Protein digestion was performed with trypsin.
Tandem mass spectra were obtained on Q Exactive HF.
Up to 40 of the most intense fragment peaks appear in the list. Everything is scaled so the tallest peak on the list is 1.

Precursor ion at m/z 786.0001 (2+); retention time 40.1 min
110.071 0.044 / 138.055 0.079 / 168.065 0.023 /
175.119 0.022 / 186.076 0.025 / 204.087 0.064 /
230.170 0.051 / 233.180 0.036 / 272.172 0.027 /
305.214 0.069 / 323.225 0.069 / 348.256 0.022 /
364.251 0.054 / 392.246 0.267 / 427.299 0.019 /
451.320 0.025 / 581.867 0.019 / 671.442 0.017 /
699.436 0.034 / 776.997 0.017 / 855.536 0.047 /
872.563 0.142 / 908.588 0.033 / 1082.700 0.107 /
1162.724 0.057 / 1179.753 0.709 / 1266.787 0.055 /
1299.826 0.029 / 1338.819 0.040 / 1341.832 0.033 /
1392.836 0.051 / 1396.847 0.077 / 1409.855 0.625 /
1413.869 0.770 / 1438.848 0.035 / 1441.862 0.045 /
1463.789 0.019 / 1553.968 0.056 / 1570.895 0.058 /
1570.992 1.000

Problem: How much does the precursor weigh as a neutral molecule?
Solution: (m/z − 1.00728) × 2 = 1569.986 Da.

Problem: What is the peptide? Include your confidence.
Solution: (tmtpro)-SPPIPAK(tmtpro)PR
Match probability: 0.99
Other contenders: none

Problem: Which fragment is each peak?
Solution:
175.12 → y(1) +R
272.17 → y(2) +P
872.56 → y(5) +PAK(tmtpro)
1082.70 → y(7) +PI
1179.75 → y(8) +P
392.25 → b(1) +(tmtpro)-S
699.44 → b(4) +PPI
1299.83 → b(7) +PAK(tmtpro)
855.54 → y(5)-NH3
1162.72 → y(8)-NH3
581.87 → y(8)-NH3++
364.25 → a(1)
671.44 → a(4)
777.00 → prec-H2O++
1570.99 → prec
908.59 → int PPIPAK(tmtpro)
305.21 → cleaved tag

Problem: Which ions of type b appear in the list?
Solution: b1, b4 and b7.

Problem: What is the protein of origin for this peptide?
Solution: Myelin-associated oligodendrocyte basic protein (Mobp, Q63327), residues 107 to 115.

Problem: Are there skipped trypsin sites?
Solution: No missed sites.

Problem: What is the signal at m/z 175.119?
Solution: The ion y(1) accounts for m/z 175.119: the last residue (R), charge 1+.